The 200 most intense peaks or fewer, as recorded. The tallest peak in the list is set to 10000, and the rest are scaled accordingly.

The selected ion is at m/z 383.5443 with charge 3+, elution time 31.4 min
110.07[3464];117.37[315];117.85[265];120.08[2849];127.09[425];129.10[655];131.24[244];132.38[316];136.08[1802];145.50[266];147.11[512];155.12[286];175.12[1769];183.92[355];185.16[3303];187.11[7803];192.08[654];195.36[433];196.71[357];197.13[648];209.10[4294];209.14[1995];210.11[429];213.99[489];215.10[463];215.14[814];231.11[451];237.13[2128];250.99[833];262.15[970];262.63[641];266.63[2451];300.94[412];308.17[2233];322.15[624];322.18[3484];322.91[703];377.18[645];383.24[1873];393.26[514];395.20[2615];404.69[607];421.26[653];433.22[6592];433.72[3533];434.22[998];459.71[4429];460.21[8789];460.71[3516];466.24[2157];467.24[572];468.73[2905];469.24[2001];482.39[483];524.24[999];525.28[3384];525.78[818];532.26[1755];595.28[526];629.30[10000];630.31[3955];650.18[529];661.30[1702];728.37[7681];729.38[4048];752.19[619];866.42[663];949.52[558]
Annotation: 175.12 y1 +R, 466.24 y3 +YQ, 629.30 y4 +Y, 728.37 y5 +V, 433.22 y6++ +H, 468.73 y7++ +A, 525.28 y8++ +L, 421.26 b4, 185.16 a2, 393.26 a4, 209.10 int AH, 209.14 int HV-CO, 237.13 int HV, 308.17 int AHV, 322.18 int LAH, 110.07 imm(H), 136.08 imm(Y), 210.11 int AH iso1, 433.72 y6++ iso1, 434.22 y6++ iso2, 467.24 y3 iso1, 469.24 y7++ iso1, 525.78 y8++ iso1, 630.31 y4 iso1, 729.38 y5 iso1
First choice: VLAHVYYQR, probability 99%
Formula: C54H81N15O13
Theoretical neutral mass: 1147.6138 Da
Precursor error: -2.4 ppm
Matched intensity: 57%
Backbone bonds with an ion: 7 of 8

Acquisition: Species: Homo sapiens. Fragmentation by HCD.